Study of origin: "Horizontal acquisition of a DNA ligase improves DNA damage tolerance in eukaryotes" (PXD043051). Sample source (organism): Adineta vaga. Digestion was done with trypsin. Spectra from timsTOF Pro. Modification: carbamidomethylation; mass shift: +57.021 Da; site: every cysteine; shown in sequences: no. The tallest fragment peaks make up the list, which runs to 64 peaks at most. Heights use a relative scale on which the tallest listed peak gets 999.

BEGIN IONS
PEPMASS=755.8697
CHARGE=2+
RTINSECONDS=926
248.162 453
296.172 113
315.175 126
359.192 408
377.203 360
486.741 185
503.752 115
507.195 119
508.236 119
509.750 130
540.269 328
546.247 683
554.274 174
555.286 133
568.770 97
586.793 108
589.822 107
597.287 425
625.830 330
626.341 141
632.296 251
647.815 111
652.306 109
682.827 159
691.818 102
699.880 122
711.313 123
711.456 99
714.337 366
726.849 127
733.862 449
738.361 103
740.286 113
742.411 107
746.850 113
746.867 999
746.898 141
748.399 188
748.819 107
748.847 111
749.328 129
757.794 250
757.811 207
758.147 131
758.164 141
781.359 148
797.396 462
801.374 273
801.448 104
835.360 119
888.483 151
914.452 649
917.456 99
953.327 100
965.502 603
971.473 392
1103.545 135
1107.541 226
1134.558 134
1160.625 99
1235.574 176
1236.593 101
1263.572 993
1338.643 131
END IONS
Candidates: no peptide assigned